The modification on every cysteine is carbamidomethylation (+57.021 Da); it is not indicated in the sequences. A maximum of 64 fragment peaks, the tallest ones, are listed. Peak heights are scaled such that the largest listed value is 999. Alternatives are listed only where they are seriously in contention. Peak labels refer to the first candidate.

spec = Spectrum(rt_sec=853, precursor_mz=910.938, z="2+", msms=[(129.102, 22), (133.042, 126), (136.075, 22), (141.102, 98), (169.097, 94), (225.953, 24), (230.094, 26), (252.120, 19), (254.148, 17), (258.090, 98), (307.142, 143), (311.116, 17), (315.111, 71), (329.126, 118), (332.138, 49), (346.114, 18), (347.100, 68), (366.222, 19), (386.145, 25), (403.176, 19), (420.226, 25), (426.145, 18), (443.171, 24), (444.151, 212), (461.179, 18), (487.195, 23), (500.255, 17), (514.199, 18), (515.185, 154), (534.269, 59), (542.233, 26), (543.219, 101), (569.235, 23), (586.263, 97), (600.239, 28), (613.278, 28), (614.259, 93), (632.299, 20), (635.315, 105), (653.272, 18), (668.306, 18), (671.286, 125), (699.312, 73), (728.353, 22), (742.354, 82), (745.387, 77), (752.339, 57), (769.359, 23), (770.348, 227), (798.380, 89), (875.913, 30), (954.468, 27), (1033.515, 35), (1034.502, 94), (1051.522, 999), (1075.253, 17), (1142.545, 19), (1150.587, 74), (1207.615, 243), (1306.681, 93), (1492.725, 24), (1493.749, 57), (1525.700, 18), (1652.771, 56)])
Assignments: 307.142 (y2) | 420.226 (y3) | 534.269 (y4) | 635.315 (y5) | 798.380 (y6) | 954.468 (y8) | 1051.522 (y9) | 1150.587 (y10) | 1207.615 (y11) | 1306.681 (y12) | 1492.725 (y14) | 1652.771 (y15) | 169.097 (b2) | 329.126 (b3) | 386.145 (b4) | 515.185 (b5) | 614.259 (b6) | 671.286 (b7) | 770.348 (b8) | 129.102 (y1-H2O) | 1033.515 (y9-H2O) | 1034.502 (y9-NH3) | 311.116 (b3-H2O) | 653.272 (b7-H2O) | 752.339 (b8-H2O) | 141.102 (a2) | 487.195 (a5) | 586.263 (a6) | 742.354 (a8) | 230.094 (int PC-CO) | 254.148 (int GVP) | 258.090 (int PC) | 315.111 (int PCG) | 347.100 (int CGQ[+0.9840]) | 444.151 (int PCGQ[+0.9840]) | 543.219 (int PCGQ[+0.9840]V) | 600.239 (int PCGQ[+0.9840]VG) | 632.299 (int PGVYTN) | 133.042 (C(cam) immonium) | 136.075 (Y immonium)
Peptide call: APCGQ[+0.9840]VGVPGVYTNLCK (secure)
Modified residues: deamidation on Q5
Formula: C78H125N21O25S2
Theoretical neutral mass: 1819.8597 Da
Intensity explained: 86%
Bonds covered: 13 of 16
Protein's organism: Homo sapiens
Observed mass: 1819.861 Da

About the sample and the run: Organism(s): Homo sapiens. Peptides were generated by digestion with trypsin. Method used for fragmentation: HCD.